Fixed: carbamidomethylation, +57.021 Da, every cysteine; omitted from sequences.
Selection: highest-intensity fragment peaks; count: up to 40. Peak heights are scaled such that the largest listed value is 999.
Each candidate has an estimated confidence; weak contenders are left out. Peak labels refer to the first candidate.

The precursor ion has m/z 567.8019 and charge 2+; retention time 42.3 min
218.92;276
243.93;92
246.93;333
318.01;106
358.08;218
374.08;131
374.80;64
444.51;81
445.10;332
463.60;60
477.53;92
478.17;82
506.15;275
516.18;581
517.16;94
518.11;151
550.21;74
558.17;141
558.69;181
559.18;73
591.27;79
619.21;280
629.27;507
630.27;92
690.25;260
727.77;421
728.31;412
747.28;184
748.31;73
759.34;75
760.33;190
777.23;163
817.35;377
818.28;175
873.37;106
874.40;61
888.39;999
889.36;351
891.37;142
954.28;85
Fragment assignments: 243.93 [y2+ +PK] | 358.08 [y3+ +N] | 445.10 [y4+ +S] | 516.18 [y5+ +A] | 629.27 [y6+ +I] | 760.33 [y7+ +M] | 817.35 [y8+ +G] | 888.39 [y9+ +A] | 518.11 [y10++ +F] | 246.93 [b2+ +VF] | 318.01 [b3+ +A] | 506.15 [b5+ +GM] | 619.21 [b6+ +I] | 690.25 [b7+ +A] | 777.23 [b8+ +S] | 891.37 [b9+ +N] | 759.34 [b8-H2O+] | 873.37 [b9-H2O+] | 218.92 [a2+] | 478.17 [a5+] | 591.27 [a6+] | 558.69 [parent-H2O++] | 517.16 [y5+ M+1] | 630.27 [y6+ M+1] | 818.28 [y8+ M+1] | 889.36 [y9+ M+1]
Putative peptide: VFAGMIASNPK [99%]
Molecular formula: C51H83N13O14S | Precursor error: -0.9 ppm | Explained intensity: 77% | Backbone bonds with an ion: 9 of 10 | Measured neutral mass: 1133.589 Da | Stretches of unproven order: P10-K11

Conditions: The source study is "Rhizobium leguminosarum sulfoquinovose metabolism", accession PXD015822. Species sampled: Rhizobium cf. leguminosarum. Sample conditions: material: whole cell lysate; treatment: sulfoquinovose. Digestion of the proteins employed trypsin. Peptides were fragmented with CID and the spectra were recorded on LTQ Orbitrap Elite. Fragment m/z values are accurate only to about 0.5.